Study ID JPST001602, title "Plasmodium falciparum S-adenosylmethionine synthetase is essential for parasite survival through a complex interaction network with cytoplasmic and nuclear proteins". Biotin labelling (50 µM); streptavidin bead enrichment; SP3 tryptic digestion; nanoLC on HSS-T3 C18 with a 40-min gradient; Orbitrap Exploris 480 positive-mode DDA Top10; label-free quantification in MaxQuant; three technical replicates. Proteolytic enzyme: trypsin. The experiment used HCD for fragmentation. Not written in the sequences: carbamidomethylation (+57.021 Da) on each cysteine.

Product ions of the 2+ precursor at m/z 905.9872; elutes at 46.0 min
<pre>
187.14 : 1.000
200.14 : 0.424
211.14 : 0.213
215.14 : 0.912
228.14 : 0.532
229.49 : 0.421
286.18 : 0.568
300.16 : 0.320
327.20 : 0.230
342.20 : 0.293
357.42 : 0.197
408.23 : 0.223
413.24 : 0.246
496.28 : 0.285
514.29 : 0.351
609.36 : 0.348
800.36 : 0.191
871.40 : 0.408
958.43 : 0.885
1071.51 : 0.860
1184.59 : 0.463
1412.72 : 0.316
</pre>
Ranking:
1. TLALDLILSAYNDNFK | 99%
Monoisotopic mass: 1809.9513 Da; Error: +4.7 ppm; Matched intensity: 79%; Cleavages seen: 10 of 15; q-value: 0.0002; Stretches of unproven order: T1-L2, Y11-D13, N14-K16
Annotation: a2 = 187.14; b2 = 215.14; b3 = 286.18; internal-ALD = 300.16; internal-LDL = 342.20; y3 = 408.23; internal-LALD = 413.24; b5-H2O = 496.28; b5 = 514.29; b6-H2O = 609.36; y6 = 800.36; y7 = 871.40; y8 = 958.43; y9 = 1071.51; y10 = 1184.59; y12 = 1412.72